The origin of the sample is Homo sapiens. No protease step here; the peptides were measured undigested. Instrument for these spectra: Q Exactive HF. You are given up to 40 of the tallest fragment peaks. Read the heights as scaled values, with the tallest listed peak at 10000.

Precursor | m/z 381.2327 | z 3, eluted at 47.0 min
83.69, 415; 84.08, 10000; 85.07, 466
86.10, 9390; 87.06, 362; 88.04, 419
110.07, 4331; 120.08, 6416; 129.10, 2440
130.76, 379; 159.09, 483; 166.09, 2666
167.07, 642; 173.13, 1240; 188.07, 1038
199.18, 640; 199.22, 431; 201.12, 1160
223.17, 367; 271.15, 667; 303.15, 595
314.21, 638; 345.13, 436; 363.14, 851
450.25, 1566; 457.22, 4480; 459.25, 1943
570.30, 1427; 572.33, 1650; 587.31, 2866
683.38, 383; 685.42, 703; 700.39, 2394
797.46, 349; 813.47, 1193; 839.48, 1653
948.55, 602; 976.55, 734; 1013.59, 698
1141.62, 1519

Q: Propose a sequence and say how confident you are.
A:
#1 KSLILHQRF | confident

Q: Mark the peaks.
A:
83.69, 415 [?]; 84.08, 10000 [Imm-K-NH3]; 85.07, 466 [?]
86.10, 9390 [Imm-L/I]; 87.06, 362 [?]; 88.04, 419 [?]
110.07, 4331 [Imm-H]; 120.08, 6416 [Imm-F]; 129.10, 2440 [?]
130.76, 379 [?]; 159.09, 483 [?]; 166.09, 2666 [y1]
167.07, 642 [?]; 173.13, 1240 [int. SL-CO]; 188.07, 1038 [?]
199.18, 640 [?]; 199.22, 431 [?]; 201.12, 1160 [int. SL]
223.17, 367 [?]; 271.15, 667 [?]; 303.15, 595 [?]
314.21, 638 [int. SLI]; 345.13, 436 [?]; 363.14, 851 [?]
450.25, 1566 [y3]; 457.22, 4480 [?]; 459.25, 1943 [?]
570.30, 1427 [?]; 572.33, 1650 [?]; 587.31, 2866 [y4]
683.38, 383 [?]; 685.42, 703 [?]; 700.39, 2394 [y5]
797.46, 349 [?]; 813.47, 1193 [y6]; 839.48, 1653 [?]
948.55, 602 [?]; 976.55, 734 [?]; 1013.59, 698 [y8]
1141.62, 1519 [?]
Likely interfering peptide: NRADLIRHF/3 at m/z 381.21, with 271.15 [b2], 303.15 [y2], 457.22 [b4], 459.25 [y3], 570.30 [b5], 572.33 [y4], 685.42 [y5], 839.48 [b7], 976.55 [b8]